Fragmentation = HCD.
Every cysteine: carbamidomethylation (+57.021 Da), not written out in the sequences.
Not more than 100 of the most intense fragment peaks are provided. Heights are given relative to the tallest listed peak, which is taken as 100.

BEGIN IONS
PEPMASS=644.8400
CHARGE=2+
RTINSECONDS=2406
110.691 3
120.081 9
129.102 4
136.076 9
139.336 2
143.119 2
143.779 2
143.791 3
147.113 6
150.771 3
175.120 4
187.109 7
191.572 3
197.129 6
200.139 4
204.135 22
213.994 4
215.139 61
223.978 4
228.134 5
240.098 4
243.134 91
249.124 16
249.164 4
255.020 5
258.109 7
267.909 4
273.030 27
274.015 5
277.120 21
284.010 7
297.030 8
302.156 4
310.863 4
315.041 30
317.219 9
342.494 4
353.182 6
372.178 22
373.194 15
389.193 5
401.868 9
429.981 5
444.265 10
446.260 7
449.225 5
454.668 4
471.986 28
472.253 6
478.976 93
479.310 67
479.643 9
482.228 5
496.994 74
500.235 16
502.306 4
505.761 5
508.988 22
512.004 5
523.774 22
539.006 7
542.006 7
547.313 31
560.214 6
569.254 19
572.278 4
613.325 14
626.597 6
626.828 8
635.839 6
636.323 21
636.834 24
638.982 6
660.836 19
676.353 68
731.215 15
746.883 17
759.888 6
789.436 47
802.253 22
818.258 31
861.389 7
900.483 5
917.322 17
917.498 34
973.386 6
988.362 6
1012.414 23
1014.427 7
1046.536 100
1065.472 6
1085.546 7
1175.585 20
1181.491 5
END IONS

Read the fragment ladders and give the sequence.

Precursor m/z = 644.8400, charge = 2+, neutral mass = 1287.665 Da.

y ladder, starting at 19.018 for water plus a proton, read from the C-terminus:
y1 147.113: +128.095 = K
y2 204.135: +57.022 = G
y3 317.219: +113.084 = L/I
y4 446.260: +129.041 = E
y5 547.313: +101.053 = T
y6 676.353: +129.040 = E
y7 789.436: +113.083 = L/I
y8 917.498: +128.062 = Q
y9 1046.536: +129.038 = E
y10 1175.585: +129.049 = E
Subtract the last y ion from the whole peptide (MH+): 113.09 = L/I

Starting from a proton (1.007), the b series reads from the N-terminus:
b2 243.134: +242.127 = a gap that could be E + L/I, or K + N
b3 372.178: +129.044 = E
b4 500.235: +128.057 = Q
b5 613.325: +113.090 = L/I
b? 1085.546: +472.221 = residues left unassigned
Final b -> MH+ less water: 185.12 = a gap that could be G + K

Matched to LEEQIETELGK, 1287.656 Da calc. The ladders do not distinguish L from I.

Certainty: 90%
Assignments:
129.102 → y1-18
147.113 → y1
187.109 → y2-17
204.135 → y2
215.139 → a2
240.098 → internal-EQ-18
243.134 → b2
258.109 → internal-EQ
317.219 → y3
372.178 → b3
446.260 → y4
482.228 → b4-18
500.235 → b4
523.774 → y9(2+)
547.313 → y5
613.325 → b5
635.839 → parent-18(2+)
636.323 → parent-17(2+)
676.353 → y6
789.436 → y7
917.498 → y8
1046.536 → y9
1085.546 → b9
1175.585 → y10